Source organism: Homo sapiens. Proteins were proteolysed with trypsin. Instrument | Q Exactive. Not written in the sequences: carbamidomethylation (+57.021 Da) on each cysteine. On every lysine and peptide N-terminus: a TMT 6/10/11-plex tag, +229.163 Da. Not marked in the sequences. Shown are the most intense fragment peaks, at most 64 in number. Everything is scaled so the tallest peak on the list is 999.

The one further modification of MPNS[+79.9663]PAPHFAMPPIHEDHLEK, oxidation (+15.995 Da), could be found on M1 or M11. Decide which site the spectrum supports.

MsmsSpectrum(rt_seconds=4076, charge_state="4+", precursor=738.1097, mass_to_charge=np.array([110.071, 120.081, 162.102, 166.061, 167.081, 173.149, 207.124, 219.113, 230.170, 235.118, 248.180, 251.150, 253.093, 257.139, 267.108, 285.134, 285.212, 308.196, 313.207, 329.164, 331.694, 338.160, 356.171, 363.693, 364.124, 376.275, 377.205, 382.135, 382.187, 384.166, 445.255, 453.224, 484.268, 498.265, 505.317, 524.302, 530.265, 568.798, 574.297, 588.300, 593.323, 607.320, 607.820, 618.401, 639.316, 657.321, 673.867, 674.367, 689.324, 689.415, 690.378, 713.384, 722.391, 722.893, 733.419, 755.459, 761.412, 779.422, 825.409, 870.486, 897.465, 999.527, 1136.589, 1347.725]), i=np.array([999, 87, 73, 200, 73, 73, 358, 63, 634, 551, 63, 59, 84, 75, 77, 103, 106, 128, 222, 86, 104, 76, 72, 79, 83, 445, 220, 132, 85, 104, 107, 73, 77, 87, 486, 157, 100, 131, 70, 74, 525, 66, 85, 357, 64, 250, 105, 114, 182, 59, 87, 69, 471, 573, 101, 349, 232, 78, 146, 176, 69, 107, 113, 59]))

M1 bears the modification, and the peptide is M[+15.9949]PNS[+79.9663]PAPHFAMPPIHEDHLEK. M1 accounts for b1 at 377.205 and b3 at 588.300, which M11 cannot do.

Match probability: 99%
Peaks accounted for: 110.071: H immonium, 230.170: whole tag, 722.893: y10^2 iso1, 235.118: int. PH, 505.317: y2, 722.391: y10^2, 376.275: y1, 207.124: int. PH-CO, 618.401: y3, 755.459: y4, 657.321: b4-H3PO4, 377.205: b1, 689.324: int. PPIHED, 870.486: y5, 524.302: b3-CH4SO, 825.409: b6-H3PO4, 382.135: int. HED, 568.798: y7^2, 308.196: int. PPI, 674.367: y9^2 iso1, 1136.589: y7, 445.255: int. PPIH, 999.527: y6, 673.867: y9^2, 285.134: int. HF, 530.265: b8-H3PO4^2, 120.081: F immonium, 382.187: int. PHF, 253.093: int. DH, 364.124: int. HED-H2O, 267.108: int. HE, 257.139: int. HF-CO, 588.300: b3, 453.224: int. APHF, 356.171: int. HFA, 574.297: int. PPIHE, 713.384: y10-H2O^2, 639.316: b10-H3PO4^2, 219.113: int. FA, 251.150: int. IH